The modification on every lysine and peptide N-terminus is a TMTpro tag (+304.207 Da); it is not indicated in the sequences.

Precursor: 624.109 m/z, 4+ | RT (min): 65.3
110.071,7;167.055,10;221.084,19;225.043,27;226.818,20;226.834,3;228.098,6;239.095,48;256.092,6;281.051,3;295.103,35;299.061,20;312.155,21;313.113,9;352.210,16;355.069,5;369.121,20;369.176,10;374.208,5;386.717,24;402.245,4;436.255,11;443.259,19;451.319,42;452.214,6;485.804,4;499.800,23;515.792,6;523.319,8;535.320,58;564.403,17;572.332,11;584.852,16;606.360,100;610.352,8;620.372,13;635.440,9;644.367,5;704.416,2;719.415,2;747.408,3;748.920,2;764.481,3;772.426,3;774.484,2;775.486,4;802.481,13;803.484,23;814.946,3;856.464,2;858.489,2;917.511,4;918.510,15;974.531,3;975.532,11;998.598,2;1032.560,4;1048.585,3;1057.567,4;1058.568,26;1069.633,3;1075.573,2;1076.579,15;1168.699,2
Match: TTHQLLAVASSTGGTEALK - 0.65; alternatively TTHQLIAVASSTGGTEALK - 0.35
Leucine and isoleucine cannot be told apart here.
Ion assignments, taking the likeliest candidate: 110.071 is immonium H; 386.717 is b4++; 443.259 is b5++; 451.319 is y1; 499.800 is b6++; 535.320 is b7++; 564.403 is y2; 584.852 is b8++; 620.372 is b9++; 635.440 is y3; 644.367 is b3; 748.920 is b12-H2O++; 764.481 is y4; 772.426 is b4; 814.946 is b14++; 856.464 is b15-H2O++; 998.598 is b6; 1069.633 is b7; 1168.699 is b8

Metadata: The analysed material came from Bdellovibrio bacteriovorus HD100. Recorded for this sample: strain: HD100 and K-12 MG1655; material: cell pellet; genotype: wild type; medium: Ca/HEPES buffer. Enzyme: trypsin. Instrument used: Orbitrap Fusion Lumos.